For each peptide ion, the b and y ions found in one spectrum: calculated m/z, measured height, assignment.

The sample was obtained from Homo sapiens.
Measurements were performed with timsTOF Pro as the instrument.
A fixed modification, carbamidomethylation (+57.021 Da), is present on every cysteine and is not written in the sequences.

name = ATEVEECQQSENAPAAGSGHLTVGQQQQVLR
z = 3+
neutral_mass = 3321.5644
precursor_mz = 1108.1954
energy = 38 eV
m/z;intensità;assegnazione
302.135;287;b3
387.271;350;y3
401.203;452;b4
515.330;395;y4
530.246;287;b5
643.389;306;y5
659.288;287;b6
732.408;306;y13(2+)
771.447;172;y6
804.434;420;y15(2+)
819.319;70;b7
839.953;178;y16(2+)
875.471;127;y17(2+)
923.998;439;y18(2+)
947.378;306;b8
956.527;344;y8
1016.538;70;y20(2+)
1075.436;280;b9
1081.059;1000;y21(2+)
1083.971;293;b21(2+)
1124.575;401;y22(2+)
1134.495;573;b22(2+)
1162.468;274;b10
1188.604;64;y23(2+)
1276.570;478;b25(2+)
1291.511;261;b11
1332.649;510;y25(2+)
1397.170;299;y26(2+)
1461.692;535;y27(2+)
1476.591;185;b13
1644.681;248;b15
$$$$

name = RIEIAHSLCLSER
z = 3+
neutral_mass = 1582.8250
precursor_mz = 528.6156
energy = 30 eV
m/z;intensità;assegnazione
304.162;280;y2
360.711;347;b6(2+)
389.200;227;y6(2+)
391.194;244;y3
399.235;396;b3
404.227;480;b7(2+)
460.769;271;b8(2+)
501.245;1000;y8(2+)
504.278;267;y4
512.319;333;b4
540.785;311;b9(2+)
583.356;889;b5
593.306;204;y10(2+)
664.308;498;y5
705.364;98;b12(2+)
720.415;329;b6
777.392;444;y6
807.447;44;b7
864.424;391;y7
1001.483;280;y8
1072.520;102;y9
1185.604;53;y10
$$$$

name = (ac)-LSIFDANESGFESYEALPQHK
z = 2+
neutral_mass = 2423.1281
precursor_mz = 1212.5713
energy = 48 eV
m/z;intensità;assegnazione
356.218;369;b3
503.286;485;b4
509.283;1000;y4
618.313;362;b5
622.367;377;y5
689.350;508;b6
693.404;485;y6
803.393;238;b7
822.447;654;y7
932.436;431;b8
985.510;346;y8
1072.542;246;y9
1076.490;246;b10
1201.585;377;y10
1223.558;331;b11
1405.675;377;y12
1492.707;192;y13
$$$$

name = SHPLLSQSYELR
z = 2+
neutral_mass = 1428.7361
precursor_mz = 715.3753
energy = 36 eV
m/z;intensità;assegnazione
225.098;209;b2
288.203;1000;y2
322.151;267;b3
417.246;467;y3
435.235;762;b4
548.319;333;b5
580.309;114;y4
667.341;733;y5
795.400;209;y6
850.442;533;b8
882.432;229;y7
995.516;657;y8
1013.505;695;b9
1108.600;362;y9
1205.652;238;y10
$$$$

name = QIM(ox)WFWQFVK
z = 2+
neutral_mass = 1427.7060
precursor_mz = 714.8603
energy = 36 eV
m/z;intensità;assegnazione
246.181;548;y2
389.185;586;b3
393.250;586;y3
521.308;740;y4
575.265;481;b4
707.388;625;y5
854.456;740;y6
908.412;510;b6
1036.471;365;b7
1040.535;1000;y7
1187.571;212;y8
$$$$